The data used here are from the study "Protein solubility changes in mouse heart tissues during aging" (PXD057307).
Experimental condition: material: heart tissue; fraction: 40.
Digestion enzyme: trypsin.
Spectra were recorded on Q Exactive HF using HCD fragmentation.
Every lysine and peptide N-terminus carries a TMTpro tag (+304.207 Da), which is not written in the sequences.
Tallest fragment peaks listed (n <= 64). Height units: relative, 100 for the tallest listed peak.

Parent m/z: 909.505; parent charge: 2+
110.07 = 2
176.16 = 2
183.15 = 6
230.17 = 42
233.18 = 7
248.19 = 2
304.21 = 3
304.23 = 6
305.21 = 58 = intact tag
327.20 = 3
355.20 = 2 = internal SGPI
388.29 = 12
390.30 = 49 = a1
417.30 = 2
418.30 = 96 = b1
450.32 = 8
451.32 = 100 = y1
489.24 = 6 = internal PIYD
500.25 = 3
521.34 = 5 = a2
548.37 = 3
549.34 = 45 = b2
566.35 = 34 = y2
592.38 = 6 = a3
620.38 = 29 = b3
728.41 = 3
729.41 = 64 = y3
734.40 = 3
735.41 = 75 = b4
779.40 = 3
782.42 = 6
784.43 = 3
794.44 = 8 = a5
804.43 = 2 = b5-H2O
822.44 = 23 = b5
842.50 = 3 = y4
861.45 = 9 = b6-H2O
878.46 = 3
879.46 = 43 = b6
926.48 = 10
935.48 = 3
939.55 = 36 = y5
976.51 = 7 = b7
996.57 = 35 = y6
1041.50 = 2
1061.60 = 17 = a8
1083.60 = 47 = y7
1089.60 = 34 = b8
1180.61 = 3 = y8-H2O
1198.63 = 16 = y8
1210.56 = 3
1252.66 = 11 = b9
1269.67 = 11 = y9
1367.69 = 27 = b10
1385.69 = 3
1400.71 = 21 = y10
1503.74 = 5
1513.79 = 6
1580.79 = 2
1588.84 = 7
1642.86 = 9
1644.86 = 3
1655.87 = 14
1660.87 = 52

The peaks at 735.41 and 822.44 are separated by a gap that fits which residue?
That is a gap of 87.03, so it matches serine (S) (residue mass 87.03).

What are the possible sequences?
IMADSGPIYDK
Posterior probability: 99%